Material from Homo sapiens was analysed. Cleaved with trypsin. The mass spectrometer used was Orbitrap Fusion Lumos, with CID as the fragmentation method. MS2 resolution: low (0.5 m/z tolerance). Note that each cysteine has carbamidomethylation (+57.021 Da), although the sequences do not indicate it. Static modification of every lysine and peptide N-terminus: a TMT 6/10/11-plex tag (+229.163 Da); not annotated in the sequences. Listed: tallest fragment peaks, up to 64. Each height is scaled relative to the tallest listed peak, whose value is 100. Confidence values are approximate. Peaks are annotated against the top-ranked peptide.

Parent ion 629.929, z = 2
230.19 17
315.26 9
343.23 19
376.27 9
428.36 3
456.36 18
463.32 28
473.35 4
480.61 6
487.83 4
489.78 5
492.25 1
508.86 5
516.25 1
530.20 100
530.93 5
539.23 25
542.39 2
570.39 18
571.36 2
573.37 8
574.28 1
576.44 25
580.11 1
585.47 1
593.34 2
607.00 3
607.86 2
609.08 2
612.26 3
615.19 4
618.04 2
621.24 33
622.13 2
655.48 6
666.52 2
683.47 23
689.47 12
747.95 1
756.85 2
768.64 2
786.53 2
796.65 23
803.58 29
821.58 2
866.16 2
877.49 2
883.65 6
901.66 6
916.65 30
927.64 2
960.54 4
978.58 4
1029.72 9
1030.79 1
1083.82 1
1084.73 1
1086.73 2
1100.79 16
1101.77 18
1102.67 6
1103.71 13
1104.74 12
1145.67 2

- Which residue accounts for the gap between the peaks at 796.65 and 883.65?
  Between the peaks lies a gap of 87.00, matching serine (S), for which the residue mass is 87.03.

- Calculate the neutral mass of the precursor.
  Neutral mass: 1257.843 Da; formula: (m/z − 1.00728) × 2.

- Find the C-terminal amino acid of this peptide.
  Residue: lysine (K).

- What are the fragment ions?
  376.27,y1
463.32,y2
576.44,y3
689.47,y4
803.58,y5
916.65,y6
343.23,b1
456.36,b2
570.39,b3
683.47,b4
796.65,b5
883.65,b6
666.52,b4-NH3
315.26,a1
428.36,a2
655.48,a4
768.64,a5
621.24,precursor-H2O++
571.36,b3 isotope

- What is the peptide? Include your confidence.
  LLNLISK
Assignment confidence: confident, 99%

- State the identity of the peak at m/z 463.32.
  The peak at m/z 463.32 is the ion y2, which here means the last 2 residues (SK), charge 1+.

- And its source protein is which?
  Phorbol-12-myristate-13-acetate-induced protein 1 (PMAIP1, Q13794), residues 42 to 48.